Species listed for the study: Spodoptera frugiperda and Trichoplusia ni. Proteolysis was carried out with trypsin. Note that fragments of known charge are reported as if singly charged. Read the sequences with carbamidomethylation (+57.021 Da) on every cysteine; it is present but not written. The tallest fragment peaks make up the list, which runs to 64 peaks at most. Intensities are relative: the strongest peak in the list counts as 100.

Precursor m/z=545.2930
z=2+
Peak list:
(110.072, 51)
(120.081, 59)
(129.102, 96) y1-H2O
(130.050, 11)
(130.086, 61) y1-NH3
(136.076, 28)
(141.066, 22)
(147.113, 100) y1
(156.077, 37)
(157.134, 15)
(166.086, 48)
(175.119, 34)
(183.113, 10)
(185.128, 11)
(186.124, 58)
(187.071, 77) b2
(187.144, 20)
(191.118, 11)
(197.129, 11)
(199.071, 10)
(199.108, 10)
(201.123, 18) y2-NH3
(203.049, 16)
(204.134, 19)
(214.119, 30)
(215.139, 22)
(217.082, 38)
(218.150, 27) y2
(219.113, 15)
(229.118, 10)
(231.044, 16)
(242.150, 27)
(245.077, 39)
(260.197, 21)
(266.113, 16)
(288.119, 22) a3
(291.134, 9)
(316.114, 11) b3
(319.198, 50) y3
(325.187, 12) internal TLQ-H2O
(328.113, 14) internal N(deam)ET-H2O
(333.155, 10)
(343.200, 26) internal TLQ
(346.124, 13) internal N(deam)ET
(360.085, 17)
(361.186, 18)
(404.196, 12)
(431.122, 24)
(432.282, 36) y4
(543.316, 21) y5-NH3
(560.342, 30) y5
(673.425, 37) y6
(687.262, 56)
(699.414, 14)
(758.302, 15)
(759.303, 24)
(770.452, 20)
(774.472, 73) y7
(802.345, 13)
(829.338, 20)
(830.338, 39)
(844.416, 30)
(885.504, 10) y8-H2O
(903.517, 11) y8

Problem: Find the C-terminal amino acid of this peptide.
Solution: K = lysine.

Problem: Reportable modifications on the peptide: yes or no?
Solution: Yes, specifically deamidation on N2.

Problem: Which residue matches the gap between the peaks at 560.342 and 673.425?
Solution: Delta = 113.083; match: leucine or isoleucine (L/I) (residue mass 113.084).

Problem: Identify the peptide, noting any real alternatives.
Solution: AN(deam)ETLQLTAK
Match probability: 0.98
Close rivals: n/a

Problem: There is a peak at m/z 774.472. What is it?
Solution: It is y7 at m/z 774.472: the last 7 residues (TLQLTAK), charge 1+.